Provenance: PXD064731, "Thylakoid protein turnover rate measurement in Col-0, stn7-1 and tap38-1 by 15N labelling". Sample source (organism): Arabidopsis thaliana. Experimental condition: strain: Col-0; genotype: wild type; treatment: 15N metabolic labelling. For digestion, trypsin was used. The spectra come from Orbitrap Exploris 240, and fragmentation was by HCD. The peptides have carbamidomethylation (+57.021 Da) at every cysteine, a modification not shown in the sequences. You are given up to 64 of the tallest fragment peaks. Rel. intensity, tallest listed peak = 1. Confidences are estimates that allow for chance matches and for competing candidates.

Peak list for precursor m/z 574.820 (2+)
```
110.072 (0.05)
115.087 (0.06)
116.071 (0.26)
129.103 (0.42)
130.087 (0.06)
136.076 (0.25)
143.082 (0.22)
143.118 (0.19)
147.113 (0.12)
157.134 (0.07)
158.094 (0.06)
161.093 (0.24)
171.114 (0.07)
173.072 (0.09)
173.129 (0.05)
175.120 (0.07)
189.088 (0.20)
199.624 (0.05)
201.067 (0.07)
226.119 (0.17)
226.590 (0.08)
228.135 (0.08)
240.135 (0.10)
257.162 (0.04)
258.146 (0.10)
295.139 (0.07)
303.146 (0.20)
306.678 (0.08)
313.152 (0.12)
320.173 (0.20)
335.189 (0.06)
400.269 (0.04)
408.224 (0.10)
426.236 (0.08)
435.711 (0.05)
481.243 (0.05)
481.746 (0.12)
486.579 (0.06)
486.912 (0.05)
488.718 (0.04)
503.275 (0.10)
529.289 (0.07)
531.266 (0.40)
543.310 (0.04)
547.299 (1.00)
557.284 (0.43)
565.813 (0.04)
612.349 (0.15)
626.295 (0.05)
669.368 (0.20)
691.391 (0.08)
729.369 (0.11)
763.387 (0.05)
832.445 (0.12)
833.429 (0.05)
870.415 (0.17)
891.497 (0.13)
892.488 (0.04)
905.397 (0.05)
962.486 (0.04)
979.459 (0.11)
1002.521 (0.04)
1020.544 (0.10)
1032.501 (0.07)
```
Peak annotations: y1+ at 147.113, y6+ at 691.391, y8+ at 891.497, y9+ at 1020.544, b2+ at 258.146, b9+ at 1002.521, y1-H2O+ at 129.103, y1-NH3+ at 130.087, y2-H2O+ at 257.162, b2-H2O+ at 240.135, parent-H2O++ at 565.813
Peptide matches:
1. KETVTLAMQK, probability 85%
2. KEKDVTSSVR, probability 5%
The fragments do not clearly separate these candidates.
Mods: none | Elemental formula: C49H89N13O16S | Intensity explained: 15% | Precursor neutral mass: 1147.625 Da